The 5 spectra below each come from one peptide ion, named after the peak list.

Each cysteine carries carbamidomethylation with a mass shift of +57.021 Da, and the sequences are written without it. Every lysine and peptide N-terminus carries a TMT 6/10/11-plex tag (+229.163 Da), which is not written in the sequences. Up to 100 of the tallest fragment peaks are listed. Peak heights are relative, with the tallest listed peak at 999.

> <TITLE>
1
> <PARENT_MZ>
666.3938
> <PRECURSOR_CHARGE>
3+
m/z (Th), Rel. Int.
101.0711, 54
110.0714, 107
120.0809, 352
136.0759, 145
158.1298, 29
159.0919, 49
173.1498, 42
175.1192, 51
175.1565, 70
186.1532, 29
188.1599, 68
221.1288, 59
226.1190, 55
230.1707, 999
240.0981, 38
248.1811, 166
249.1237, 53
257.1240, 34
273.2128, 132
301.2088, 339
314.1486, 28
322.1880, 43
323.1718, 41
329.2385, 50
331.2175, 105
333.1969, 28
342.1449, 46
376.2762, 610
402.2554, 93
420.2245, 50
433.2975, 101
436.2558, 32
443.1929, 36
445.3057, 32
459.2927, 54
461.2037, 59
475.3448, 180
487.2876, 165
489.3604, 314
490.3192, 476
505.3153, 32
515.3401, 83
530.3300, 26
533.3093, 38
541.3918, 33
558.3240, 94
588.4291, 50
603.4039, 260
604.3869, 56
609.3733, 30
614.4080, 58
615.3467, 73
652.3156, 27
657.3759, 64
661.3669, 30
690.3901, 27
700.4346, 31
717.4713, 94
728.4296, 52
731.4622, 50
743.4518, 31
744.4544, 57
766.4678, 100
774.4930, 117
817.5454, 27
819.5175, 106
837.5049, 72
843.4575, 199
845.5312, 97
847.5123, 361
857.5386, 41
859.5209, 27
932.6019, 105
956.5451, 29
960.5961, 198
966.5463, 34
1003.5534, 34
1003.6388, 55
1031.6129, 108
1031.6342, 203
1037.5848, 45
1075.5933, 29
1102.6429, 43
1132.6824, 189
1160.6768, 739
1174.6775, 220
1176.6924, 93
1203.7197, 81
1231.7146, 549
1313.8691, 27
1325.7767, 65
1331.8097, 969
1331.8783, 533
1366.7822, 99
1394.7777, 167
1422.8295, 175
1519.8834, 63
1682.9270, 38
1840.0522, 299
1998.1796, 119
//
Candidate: MKEIAEAYLGGK (99%)
From protein: Heat shock-related 70 kDa protein 2 (HSPA2, P54652)
Protein positions: 128-139
Fragment annotation:
mz,ion
136.0759,imm Y
230.1707,tag ion
376.2762,y(1)
433.2975,y(2)
490.3192,y(3)
603.4039,y(4)
766.4678,y(5)
819.5175,a(3)
837.5049,y(6)
847.5123,b(3)
932.6019,a(4)
960.5961,b(4)
966.5463,y(7)
1003.6388,a(5)
1031.6342,b(5)
1037.5848,y(8)
1132.6824,a(6)
1160.6768,b(6)
1203.7197,a(7)
1231.7146,b(7)
1366.7822,a(8)
1394.7777,b(8)

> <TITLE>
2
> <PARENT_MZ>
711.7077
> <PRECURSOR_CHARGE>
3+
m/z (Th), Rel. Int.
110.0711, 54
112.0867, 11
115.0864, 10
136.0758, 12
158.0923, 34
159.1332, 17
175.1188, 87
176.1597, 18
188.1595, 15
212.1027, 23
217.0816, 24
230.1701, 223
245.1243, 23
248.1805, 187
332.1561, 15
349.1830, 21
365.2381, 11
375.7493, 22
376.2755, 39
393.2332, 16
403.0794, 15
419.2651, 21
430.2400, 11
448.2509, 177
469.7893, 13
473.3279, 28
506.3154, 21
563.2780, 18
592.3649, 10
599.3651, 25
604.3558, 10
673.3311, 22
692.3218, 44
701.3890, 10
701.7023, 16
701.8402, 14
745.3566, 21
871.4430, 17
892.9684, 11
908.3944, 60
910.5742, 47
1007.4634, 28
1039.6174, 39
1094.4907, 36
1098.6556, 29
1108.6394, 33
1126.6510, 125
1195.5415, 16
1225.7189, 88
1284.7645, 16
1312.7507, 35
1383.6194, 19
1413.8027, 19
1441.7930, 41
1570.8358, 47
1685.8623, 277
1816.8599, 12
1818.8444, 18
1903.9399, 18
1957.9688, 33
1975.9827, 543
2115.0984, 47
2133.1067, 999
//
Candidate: YKSTTSVSEEDVSSR (99%)
From protein: PRKC apoptosis WT1 regulator protein (PAWR, Q96IZ0)
Protein positions: 226-240
Fragment annotation:
mz,ion
112.0867,imm R-NH3
136.0758,imm Y
158.0923,y(1)-NH3
175.1188,y(1)
230.1701,tag ion
245.1243,y(2)-NH3
332.1561,y(3)-NH3
349.1830,y(3)
365.2381,a(1)
375.7493,b(2)++
393.2332,b(1)
419.2651,b(3)++
430.2400,y(4)-H2O
448.2509,y(4)
469.7893,b(4)++
563.2780,y(5)
604.3558,b(7)-H2O++
692.3218,y(6)
892.9684,b(12)++
908.3944,y(8)
1007.4634,y(9)
1039.6174,b(5)
1094.4907,y(10)
1098.6556,a(6)
1108.6394,b(6)-H2O
1126.6510,b(6)
1195.5415,y(11)
1225.7189,b(7)
1312.7507,b(8)
1383.6194,y(13)
1413.8027,a(9)
1441.7930,b(9)
1570.8358,b(10)
1685.8623,b(11)
2133.1067,precursor

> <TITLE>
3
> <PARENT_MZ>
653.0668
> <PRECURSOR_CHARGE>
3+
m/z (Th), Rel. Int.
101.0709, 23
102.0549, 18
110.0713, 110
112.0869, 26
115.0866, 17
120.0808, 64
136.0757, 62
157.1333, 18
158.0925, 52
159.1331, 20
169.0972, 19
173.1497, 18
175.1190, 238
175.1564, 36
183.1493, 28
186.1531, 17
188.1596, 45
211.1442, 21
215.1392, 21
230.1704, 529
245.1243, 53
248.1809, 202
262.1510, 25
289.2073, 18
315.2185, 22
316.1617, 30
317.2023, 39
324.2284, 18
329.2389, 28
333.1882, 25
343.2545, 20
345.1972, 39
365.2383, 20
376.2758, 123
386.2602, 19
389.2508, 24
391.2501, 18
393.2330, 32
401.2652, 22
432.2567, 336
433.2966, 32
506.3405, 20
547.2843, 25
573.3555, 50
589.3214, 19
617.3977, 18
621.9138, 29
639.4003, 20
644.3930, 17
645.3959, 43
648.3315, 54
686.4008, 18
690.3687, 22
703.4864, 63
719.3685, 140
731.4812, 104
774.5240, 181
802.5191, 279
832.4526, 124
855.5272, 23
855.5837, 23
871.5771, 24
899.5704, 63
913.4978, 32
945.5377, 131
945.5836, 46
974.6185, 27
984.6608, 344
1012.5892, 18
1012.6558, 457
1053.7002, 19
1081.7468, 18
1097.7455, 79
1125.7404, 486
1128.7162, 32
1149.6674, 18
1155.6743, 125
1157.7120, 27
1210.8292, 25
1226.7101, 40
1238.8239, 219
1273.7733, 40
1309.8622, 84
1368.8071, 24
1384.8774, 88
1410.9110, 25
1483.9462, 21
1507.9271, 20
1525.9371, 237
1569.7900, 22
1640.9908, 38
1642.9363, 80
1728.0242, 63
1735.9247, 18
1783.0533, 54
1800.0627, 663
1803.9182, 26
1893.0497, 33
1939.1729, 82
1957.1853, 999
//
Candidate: SGKAPILIATDVASR (99%)
From protein: Probable ATP-dependent RNA helicase DDX17 (DDX17, Q92841)
Protein positions: 466-480
Fragment annotation:
mz,ion
112.0869,imm R-NH3
158.0925,y(1)-NH3
169.0972,AP internal
175.1190,y(1)
183.1493,PI-CO internal
211.1442,PI internal
230.1704,tag ion
245.1243,y(2)-NH3
262.1510,y(2)
289.2073,a(1)
316.1617,y(3)-NH3
317.2023,b(1)
324.2284,PIL internal
333.1882,y(3)
432.2567,y(4)
547.2843,y(5)
648.3315,y(6)
703.4864,a(3)
719.3685,y(7)
731.4812,b(3)
774.5240,a(4)
802.5191,b(4)
832.4526,y(8)
871.5771,a(5)
899.5704,b(5)
945.5377,y(9)
984.6608,a(6)
1012.6558,b(6)
1097.7455,a(7)
1125.7404,b(7)
1155.6743,y(11)
1210.8292,a(8)
1226.7101,y(12)
1238.8239,b(8)
1309.8622,b(9)
1410.9110,b(10)
1507.9271,b(11)-H2O
1525.9371,b(11)
1640.9908,y(14)
1957.1853,precursor

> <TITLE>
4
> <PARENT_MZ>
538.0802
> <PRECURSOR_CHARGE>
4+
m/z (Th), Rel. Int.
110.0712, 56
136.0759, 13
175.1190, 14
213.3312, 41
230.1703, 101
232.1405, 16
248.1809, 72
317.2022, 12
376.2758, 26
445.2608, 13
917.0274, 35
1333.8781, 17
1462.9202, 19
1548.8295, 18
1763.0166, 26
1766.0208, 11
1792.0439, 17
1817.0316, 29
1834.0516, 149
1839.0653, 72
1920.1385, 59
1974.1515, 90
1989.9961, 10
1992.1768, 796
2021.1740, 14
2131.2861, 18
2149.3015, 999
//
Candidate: SQLEEKENKK (90%)
From protein: Cystatin-B (CSTB, P04080)
Protein positions: 25-34
Fragment annotation:
mz,ion
230.1703,tag ion
317.2022,b(1)
376.2758,y(1)
445.2608,b(2)
1333.8781,y(5)
1462.9202,y(6)
2149.3015,precursor

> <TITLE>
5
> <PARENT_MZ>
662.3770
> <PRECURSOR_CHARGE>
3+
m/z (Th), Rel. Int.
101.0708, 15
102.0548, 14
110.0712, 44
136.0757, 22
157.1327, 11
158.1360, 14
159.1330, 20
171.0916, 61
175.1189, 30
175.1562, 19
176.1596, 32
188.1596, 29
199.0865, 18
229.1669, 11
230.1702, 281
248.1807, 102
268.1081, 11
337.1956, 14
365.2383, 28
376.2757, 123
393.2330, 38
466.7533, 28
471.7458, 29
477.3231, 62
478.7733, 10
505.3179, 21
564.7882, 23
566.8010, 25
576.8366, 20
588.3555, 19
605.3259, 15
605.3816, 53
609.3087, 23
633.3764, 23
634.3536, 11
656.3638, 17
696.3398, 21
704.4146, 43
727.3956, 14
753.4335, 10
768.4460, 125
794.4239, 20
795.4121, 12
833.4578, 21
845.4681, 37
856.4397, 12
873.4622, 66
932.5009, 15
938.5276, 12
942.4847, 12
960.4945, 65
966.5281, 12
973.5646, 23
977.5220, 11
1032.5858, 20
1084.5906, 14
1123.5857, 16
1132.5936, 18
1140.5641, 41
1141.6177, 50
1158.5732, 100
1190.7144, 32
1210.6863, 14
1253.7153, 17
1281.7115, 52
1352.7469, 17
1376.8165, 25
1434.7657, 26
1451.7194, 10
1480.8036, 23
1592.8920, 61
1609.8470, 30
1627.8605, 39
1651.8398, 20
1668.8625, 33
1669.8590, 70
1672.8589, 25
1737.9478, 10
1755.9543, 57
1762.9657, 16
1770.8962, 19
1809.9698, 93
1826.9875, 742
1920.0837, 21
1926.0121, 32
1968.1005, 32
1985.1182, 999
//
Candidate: YSESVKEAQEK (90%)
From protein: Tropomyosin beta chain (TPM2, P07951)
Protein positions: 60-70
Fragment annotation:
mz,ion
101.0708,imm Q
102.0548,imm E
136.0757,imm Y
230.1702,tag ion
365.2383,a(1)
376.2757,y(1)
393.2330,b(1)
505.3179,y(2)
576.8366,b(6)++
609.3087,b(3)
633.3764,y(3)
696.3398,b(4)
704.4146,y(4)
753.4335,y(9)++
795.4121,b(5)
833.4578,y(5)
1190.7144,y(6)
1253.7153,a(7)
1281.7115,b(7)
1352.7469,b(8)
1376.8165,y(8)
1480.8036,b(9)
1592.8920,y(10)
1609.8470,b(10)
1985.1182,precursor

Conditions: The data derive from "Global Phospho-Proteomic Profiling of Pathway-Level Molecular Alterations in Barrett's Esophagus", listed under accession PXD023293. The sample material stems from Homo sapiens. For digestion, trypsin was used. The peptides were measured on Q Exactive HF-X. Where isotope peaks gave a fragment's charge, it was converted to its singly charged m/z.